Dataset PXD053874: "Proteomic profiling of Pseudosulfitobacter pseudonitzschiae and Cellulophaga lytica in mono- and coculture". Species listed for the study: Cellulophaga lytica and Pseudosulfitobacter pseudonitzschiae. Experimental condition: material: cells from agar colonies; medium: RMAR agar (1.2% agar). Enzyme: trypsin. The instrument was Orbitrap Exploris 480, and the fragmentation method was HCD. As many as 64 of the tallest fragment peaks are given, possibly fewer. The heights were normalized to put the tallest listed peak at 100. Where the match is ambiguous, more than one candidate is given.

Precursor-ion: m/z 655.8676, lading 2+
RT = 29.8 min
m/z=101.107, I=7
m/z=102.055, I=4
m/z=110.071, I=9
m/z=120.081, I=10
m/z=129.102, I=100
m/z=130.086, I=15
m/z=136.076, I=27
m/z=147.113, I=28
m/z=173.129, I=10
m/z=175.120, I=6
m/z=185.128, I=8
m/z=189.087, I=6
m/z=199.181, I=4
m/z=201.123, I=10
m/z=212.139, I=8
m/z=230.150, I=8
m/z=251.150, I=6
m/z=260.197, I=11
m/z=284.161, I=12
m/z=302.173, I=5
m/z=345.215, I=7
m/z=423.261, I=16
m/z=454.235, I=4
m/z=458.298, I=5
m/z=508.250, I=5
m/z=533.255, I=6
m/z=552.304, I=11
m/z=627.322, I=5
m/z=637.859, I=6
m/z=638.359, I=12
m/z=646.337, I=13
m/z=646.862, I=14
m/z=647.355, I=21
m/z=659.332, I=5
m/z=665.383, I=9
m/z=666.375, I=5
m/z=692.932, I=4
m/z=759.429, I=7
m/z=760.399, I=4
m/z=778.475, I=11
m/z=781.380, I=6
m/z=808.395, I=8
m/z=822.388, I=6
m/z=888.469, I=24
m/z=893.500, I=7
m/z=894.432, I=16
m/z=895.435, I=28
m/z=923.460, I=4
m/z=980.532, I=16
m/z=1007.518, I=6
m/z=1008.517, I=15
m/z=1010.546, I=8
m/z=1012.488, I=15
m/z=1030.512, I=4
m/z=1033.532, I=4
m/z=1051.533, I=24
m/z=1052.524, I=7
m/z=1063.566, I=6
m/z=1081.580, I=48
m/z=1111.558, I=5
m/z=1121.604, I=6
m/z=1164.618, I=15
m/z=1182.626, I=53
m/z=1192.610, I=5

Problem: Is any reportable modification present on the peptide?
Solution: None to report.

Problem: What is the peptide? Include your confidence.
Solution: KTTSDLLEYIK
Reliability: 99%

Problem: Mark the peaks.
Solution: 101.107 [a1]; 102.055 [E immonium]; 129.102 [y1-H2O]; 130.086 [y1-NH3]; 136.076 [Y immonium]; 147.113 [y1]; 189.087 [int. TS]; 212.139 [b2-H2O]; 230.150 [b2]; 260.197 [y2]; 423.261 [y3]; 533.255 [b5]; 552.304 [y4]; 646.337 [b6]; 646.862 [precursor-H2O++]; 647.355 [precursor-NH3++]; 665.383 [y5]; 759.429 [b7]; 778.475 [y6]; 888.469 [b8]; 893.500 [y7]; 980.532 [y8]; 1051.533 [b9]; 1063.566 [y9-H2O]; 1081.580 [y9]; 1164.618 [b10]; 1182.626 [y10]

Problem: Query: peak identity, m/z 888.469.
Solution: mz=888.469; ion=b8; description=the first 8 residues (KTTSDLLE), charge 1+

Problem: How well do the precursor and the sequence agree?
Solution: The theoretical m/z is 655.8637, which gives an error of +5.9 ppm.

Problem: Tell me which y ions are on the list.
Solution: y1, y2, y3, y4, y5, y6, y7, y8, y9 and y10.

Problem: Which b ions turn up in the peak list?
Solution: b2, b5, b6, b7, b8, b9 and b10.